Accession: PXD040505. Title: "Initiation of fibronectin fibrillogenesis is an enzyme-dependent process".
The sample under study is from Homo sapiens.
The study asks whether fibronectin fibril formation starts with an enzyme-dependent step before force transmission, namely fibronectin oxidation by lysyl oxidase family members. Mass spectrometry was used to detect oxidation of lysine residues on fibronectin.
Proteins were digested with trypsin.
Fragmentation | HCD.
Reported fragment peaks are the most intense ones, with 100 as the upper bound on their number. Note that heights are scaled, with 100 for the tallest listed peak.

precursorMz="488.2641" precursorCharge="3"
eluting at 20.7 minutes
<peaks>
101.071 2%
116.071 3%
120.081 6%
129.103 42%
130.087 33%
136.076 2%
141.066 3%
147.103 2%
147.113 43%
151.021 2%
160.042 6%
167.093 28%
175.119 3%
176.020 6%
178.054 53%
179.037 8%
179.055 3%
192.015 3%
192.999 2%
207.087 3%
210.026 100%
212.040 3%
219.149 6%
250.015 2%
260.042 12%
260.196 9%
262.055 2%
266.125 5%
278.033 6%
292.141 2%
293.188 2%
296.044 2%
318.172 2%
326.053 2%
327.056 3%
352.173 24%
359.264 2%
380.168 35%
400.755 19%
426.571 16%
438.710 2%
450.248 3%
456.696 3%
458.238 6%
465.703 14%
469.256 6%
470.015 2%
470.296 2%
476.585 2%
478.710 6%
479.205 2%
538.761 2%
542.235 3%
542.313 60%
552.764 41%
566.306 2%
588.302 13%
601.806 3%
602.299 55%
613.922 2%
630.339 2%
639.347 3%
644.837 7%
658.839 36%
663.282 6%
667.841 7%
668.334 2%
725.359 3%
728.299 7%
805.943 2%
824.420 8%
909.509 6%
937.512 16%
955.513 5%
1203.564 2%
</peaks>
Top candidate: GGAH[+57.0215]PGEGRVEVLK
Certainty: 70%
Other candidates: [+57.0215]-GGAHPGEGRVEVLK (20%)
Localization is not certain.
Taxon: Homo sapiens | Neutral mass: 1461.770 Da
Fragment annotation under the best match:
129.103	y1-18
130.087	y1-17
147.113	y1
260.196	y2
266.125	int AH[+57.0215]
292.141	int H[+57.0215]P
352.173	a4
359.264	y3
380.168	b4
400.755	y7^2+
426.571	y11^3+
438.710	b9^2+
450.248	y12^3+
469.256	y13^3+
470.296	y4-18
542.313	y10^2+
552.764	b11^2+
602.299	b12^2+
630.339	y11-18^2+
639.347	y11^2+
658.839	b13^2+
663.282	b7